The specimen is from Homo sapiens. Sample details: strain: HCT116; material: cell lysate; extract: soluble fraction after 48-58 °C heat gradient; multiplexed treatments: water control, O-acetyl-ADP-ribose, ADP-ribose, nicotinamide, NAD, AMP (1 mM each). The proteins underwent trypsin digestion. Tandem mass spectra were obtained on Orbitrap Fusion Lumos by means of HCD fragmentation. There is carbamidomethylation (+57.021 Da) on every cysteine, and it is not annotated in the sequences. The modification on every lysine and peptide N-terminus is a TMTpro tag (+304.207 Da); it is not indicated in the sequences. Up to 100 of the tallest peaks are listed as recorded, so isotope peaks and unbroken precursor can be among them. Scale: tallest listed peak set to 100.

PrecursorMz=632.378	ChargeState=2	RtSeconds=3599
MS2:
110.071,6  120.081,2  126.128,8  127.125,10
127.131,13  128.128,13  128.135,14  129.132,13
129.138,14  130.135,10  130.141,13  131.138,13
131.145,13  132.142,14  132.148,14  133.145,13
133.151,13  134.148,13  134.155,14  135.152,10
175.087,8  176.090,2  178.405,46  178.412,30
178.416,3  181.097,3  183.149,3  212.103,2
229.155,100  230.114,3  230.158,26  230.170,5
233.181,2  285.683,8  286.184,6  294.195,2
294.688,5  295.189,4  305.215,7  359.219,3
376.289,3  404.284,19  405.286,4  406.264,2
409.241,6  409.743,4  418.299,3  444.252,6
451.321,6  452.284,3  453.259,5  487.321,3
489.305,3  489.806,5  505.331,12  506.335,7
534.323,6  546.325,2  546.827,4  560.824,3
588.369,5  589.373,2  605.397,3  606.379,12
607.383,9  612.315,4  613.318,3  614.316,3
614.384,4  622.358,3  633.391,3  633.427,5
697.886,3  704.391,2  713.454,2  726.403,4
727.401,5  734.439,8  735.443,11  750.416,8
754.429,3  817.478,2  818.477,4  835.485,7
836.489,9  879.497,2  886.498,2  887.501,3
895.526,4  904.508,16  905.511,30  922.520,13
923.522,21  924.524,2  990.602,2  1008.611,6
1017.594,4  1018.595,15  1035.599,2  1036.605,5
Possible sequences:
  VTTQTSLPL: firm, 99%
Modified residues: only the fixed ones
Calculated monoisotopic mass: 1262.7407 Da
Explained intensity: 57%
Bonds covered: 7 of 8
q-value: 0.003
From protein: Sorting nexin-1 (SNX1, Q13596)
Location: 167-175
Taxon: Homo sapiens
Neutral mass: 1262.741 Da
Peptide ends: one end was not made by the enzyme
Stretches of unproven order: P8-L9
Annotated peaks: y(2) = 229.155, b(1) = 404.284, b(2) = 505.331, b(3) = 606.379, b(4) = 734.439, b(5) = 835.485, b(6) = 922.520, b(7) = 1035.599, b(2)-18 = 487.321, b(3)-18 = 588.369, b(5)-18 = 817.478, b(6)-18 = 904.508, b(7)-18 = 1017.594, a(1) = 376.289, cleaved tag = 305.215, tag reporter = 126.128, tag reporter = 127.125, tag reporter = 127.131, tag reporter = 128.128, tag reporter = 128.135, tag reporter = 129.132, tag reporter = 129.138, tag reporter = 130.135, tag reporter = 130.141, tag reporter = 131.138, tag reporter = 131.145, tag reporter = 132.142, tag reporter = 132.148, tag reporter = 133.145, tag reporter = 133.151, tag reporter = 134.148, tag reporter = 134.155, tag reporter = 135.152, y(2) M+1 = 230.158, b(1) M+1 = 405.286, b(2) M+1 = 506.335, b(3)-18 M+1 = 589.373, b(3) M+1 = 607.383